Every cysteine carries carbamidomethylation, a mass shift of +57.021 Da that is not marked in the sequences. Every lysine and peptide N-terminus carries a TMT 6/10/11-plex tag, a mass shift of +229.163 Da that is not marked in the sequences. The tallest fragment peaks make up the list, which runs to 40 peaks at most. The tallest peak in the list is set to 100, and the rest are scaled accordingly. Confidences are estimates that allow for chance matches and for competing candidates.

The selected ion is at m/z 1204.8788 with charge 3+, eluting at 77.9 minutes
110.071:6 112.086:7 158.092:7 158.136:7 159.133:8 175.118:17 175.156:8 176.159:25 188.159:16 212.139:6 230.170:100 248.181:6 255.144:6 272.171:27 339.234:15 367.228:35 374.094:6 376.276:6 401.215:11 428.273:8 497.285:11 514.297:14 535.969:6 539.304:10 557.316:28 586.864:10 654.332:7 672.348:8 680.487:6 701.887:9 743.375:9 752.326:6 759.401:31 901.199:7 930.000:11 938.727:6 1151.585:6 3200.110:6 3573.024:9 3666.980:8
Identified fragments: y1 +R (175.118); y2 +P (272.171); y3 +R (428.273); y4 +E (557.316); y5 +D (672.348); b1 +H (367.228); b2 +F (514.297); b6²⁺ (586.864); b8²⁺ +DD (701.887); b9²⁺ +D (759.401); b12²⁺ +LVE (930.000); y1-NH3 (158.092); y2-NH3 (255.144); y4-H2O (539.304); y5-H2O (654.332); a1 (339.234); immonium H (110.071); immonium R-NH3 (112.086); cleaved tag (230.170)
Best match: HFSTLKDDDLVEFS(+79.97)DLES(+79.97)EDDERPR (probable)
Molecular formula: C143[13C]8H234N36[15N]2O60P2 | Matched intensity: 66% | Bonds covered: 11 of 24 | Measured neutral mass: 3611.615 Da | Stretches of unproven order: S3-K6, L10-E12, F13-D20

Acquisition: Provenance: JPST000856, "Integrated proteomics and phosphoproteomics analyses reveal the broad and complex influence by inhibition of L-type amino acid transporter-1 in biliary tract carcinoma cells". The origin of the sample is Homo sapiens. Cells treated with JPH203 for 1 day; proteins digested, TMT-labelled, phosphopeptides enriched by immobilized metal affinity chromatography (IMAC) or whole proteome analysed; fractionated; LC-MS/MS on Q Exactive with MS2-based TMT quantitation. Sample conditions: strain: KKU-100; material: biliary tract cancer cells; extract: IMAC phosphopeptide enrichment. Protease: trypsin. Tandem mass spectra were obtained on Q Exactive.